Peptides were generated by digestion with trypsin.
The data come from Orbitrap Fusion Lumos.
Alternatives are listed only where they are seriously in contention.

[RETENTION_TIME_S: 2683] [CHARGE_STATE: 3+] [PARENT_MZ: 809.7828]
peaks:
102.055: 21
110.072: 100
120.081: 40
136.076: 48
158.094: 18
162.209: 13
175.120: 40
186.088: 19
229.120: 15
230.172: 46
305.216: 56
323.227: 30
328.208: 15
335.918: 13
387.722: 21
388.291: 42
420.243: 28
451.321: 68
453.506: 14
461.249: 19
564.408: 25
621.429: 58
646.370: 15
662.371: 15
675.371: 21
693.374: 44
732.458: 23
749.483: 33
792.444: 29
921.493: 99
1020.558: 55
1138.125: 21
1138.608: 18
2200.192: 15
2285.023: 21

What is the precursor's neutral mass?
Multiplying (m/z − 1.00728) by 3 gives a neutral mass of 2426.327 Da.

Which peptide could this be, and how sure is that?
[TMTpro]-DVSSVEVLMNYHQGLK[TMTpro] 0.99

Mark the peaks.
102.055 [imm(E)]; 110.072 [imm(H)]; 136.076 [imm(Y)]; 158.094 [internal QG-CO]; 186.088 [internal QG]; 229.120 [internal VE]; 305.216 [cleaved tag]; 420.243 [b1]; 451.321 [y1]; 564.408 [y2]; 621.429 [y3]; 675.371 [b4-H2O]; 693.374 [b4]; 732.458 [y4-NH3]; 749.483 [y4]; 792.444 [b5]; 921.493 [b6]; 1020.558 [b7]

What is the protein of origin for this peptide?
Spectrin beta chain (Sptbn4, Q8VIE5), residues 1969 to 1984.